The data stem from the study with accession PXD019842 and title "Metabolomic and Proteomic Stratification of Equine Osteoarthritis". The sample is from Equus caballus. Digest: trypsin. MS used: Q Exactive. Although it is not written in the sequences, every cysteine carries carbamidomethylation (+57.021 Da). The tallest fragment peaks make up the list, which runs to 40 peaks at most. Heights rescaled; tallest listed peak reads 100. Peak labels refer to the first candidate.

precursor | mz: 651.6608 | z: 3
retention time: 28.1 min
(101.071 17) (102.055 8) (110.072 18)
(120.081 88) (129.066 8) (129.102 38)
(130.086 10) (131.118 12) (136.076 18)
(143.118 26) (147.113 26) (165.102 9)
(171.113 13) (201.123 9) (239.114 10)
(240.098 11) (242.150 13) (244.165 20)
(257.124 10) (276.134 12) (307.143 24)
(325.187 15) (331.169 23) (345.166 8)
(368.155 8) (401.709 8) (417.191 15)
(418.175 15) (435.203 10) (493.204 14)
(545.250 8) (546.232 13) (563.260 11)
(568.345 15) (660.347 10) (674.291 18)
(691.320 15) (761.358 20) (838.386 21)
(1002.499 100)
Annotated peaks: 147.113 (y1 +K) | 307.143 (y2 +C) | 435.203 (y3 +Q) | 563.260 (y4 +Q) | 691.320 (y5 +Q) | 838.386 (y6 +F) | 242.150 (b2 +LQ) | 660.347 (b5 +FRD) | 1002.499 (b9) | 129.102 (y1-18) | 130.086 (y1-17) | 417.191 (y3-18) | 418.175 (y3-17) | 545.250 (y4-18) | 546.232 (y4-17) | 674.291 (y5-17) | 129.066 (int(AG)) | 143.118 (int(VA-28)) | 171.113 (int(VA)) | 257.124 (int(QQ)) | 276.134 (int(QF)) | 101.071 (imm. Q) | 120.081 (imm. F)
Matches:
1) LQFRDVAGDIFQQQCK [high]
Formula: C85H133N25O26S
Theoretical neutral mass: 1951.9574 Da
Precursor mass error: +1.6 ppm
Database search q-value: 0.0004
Precursor neutral mass: 1951.961 Da